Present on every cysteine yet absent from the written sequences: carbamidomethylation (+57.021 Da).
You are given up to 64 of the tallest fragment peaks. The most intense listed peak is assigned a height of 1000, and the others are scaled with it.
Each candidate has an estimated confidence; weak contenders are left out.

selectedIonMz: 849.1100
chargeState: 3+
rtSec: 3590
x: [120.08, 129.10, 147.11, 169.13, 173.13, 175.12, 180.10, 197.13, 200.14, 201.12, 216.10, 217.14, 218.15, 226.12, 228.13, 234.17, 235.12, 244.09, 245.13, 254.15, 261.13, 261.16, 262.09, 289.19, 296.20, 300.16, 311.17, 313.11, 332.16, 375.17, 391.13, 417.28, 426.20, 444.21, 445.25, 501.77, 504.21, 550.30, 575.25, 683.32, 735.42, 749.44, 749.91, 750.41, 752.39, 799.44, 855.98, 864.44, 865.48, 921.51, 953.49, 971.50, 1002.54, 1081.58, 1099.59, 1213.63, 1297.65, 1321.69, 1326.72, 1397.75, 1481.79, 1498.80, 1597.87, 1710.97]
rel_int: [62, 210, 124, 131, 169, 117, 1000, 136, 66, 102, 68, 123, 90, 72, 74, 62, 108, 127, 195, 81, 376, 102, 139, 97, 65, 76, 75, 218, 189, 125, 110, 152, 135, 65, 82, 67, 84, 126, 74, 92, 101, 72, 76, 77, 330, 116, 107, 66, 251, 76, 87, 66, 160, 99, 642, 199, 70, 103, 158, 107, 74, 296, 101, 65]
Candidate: LM[Oxidation]NESLMLVTALNPHIGYDKAAK, secure, 98%
Modifications: oxidation on M2
Chemical formula: C112H185N29O34S2
Monoisotopic mass: 2544.3080 Da
Mass error: +0.1 ppm
Share of listed intensity explained: 66%
Organism: Homo sapiens
Observed mass: 2544.308 Da
Peaks accounted for: {"129.10": "y1-H2O", "147.11": "y1", "197.13": "b2-CH4SO", "200.14": "y2-H2O", "201.12": "y2-NH3", "216.10": "int(NE-CO)", "217.14": "int(LM-CO)", "218.15": "y2", "228.13": "int(LN)", "235.12": "int(PH)", "244.09": "int(NE)", "245.13": "int(LM)", "261.13": "b2", "262.09": "int(M[Oxidation]N)", "289.19": "y3", "311.17": "b3-CH4SO", "332.16": "int(SLM)", "375.17": "b3", "391.13": "int(M[Oxidation]NE)", "417.28": "y4", "444.21": "int(NESL)", "445.25": "int(SLML)", "501.77": "y9++", "504.21": "b4", "550.30": "y10++", "683.32": "int(PHIGYD)", "749.91": "y14++", "750.41": "y14++ iso1", "752.39": "y7", "799.44": "y15++", "855.98": "y16++", "865.48": "y8", "921.51": "y17++", "1002.54": "y9", "1081.58": "y10-H2O", "1099.59": "y10", "1213.63": "y11", "1326.72": "y12", "1397.75": "y13", "1498.80": "y14", "1597.87": "y15"}

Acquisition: This sample is of Homo sapiens origin. Conditions of this sample: clinical group: histologically normal; time: fetal; material: ovary; extract: basic reversed-phase peptide fractionation; method: basic reversed-phase fractionation, LTQ Orbitrap Elite; fraction: 03. Peptides were generated by digestion with trypsin. Fragmentation: HCD.